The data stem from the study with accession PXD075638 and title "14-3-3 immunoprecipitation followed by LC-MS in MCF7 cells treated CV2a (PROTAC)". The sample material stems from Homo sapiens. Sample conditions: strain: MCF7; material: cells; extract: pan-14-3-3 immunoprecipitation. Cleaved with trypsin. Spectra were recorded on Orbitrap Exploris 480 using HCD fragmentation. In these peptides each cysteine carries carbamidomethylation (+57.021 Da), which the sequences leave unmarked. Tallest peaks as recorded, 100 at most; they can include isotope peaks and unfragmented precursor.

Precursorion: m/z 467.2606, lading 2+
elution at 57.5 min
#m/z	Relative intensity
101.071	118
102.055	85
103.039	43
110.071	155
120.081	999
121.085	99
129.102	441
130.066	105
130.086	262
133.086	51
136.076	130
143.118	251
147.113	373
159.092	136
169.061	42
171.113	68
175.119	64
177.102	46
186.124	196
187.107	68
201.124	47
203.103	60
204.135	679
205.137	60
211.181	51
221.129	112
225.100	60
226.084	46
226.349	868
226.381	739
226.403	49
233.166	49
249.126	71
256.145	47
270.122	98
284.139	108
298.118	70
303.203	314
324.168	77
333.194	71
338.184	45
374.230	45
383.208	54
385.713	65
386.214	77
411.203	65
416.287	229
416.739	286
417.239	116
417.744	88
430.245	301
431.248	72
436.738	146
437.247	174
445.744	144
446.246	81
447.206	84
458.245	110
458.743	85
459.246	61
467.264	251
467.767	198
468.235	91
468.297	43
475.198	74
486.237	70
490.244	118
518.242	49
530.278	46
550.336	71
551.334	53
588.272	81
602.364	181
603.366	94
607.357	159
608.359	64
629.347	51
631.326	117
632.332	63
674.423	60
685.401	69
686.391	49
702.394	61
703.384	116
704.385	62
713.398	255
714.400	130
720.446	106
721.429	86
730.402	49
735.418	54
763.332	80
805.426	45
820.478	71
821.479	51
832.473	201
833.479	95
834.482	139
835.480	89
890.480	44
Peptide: TFT[Dehydrated]WLVGK
Confidence in the match: good, 90%
Mods: dehydration on T3
Molecular formula: C47H68N10O10
Error: -5.7 ppm
Share of listed intensity explained: 46%
Bond coverage: 7 of 7
Protein match: Unconventional myosin-Ic (MYO1C, O00159)
Protein's organism: Homo sapiens
Residues whose order the peaks leave open: none
Peak labels: 147.11 is y(1), 204.14 is y(2), 303.20 is y(3), 416.29 is y(4), 602.36 is y(5), 685.40 is y(6), 832.47 is y(7), 416.74 is y(7)++, 249.13 is b(2), 518.24 is b(4), 631.33 is b(5), 730.40 is b(6), 129.10 is y(1)-H2O, 130.09 is y(1)-NH3, 186.12 is y(2)-H2O, 187.11 is y(2)-NH3, 221.13 is a(2), 490.24 is a(4), 702.39 is a(6), 467.26 is prec++, 383.21 is internal-T[Dehydrated]WL, 530.28 is internal-FT[Dehydrated]WL, 120.08 is immonium F, 159.09 is immonium W, 121.09 is immonium F isotope, 205.14 is y(2) isotope, 417.24 is y(7)++ isotope, 417.74 is y(7)++ 2nd isotope, 467.77 is prec++ isotope, 603.37 is y(5) isotope, 632.33 is b(5) isotope, 833.48 is y(7) isotope